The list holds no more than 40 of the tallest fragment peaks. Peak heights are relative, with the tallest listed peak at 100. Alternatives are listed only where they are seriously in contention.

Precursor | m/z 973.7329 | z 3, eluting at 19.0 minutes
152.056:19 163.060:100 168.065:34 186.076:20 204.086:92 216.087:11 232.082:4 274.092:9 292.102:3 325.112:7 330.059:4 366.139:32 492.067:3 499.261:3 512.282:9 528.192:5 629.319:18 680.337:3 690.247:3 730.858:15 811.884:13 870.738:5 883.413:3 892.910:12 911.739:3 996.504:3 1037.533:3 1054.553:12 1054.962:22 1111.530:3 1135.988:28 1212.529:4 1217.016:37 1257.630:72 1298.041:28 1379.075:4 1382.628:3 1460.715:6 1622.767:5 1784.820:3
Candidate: IVNESHLDK with an N-glycan of about 1865 Da, composition not settled
Match confidence: 0.90
Annotated peaks:
512.282 y4
680.337 b6
168.065 oxonium HexNAc-2H2O
186.076 oxonium HexNAc-H2O
204.086 oxonium HexNAc
366.139 oxonium HexHexNAc
528.192 oxonium Hex2HexNAc
629.319 Y1^2+
730.858 Y2^2+
811.884 Y3^2+
892.910 Y4^2+
1054.553 Y0
1257.630 Y1
1460.715 Y2
1622.767 Y3
1784.820 Y4

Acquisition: The protease here was trypsin. Fragmentation type: HCD.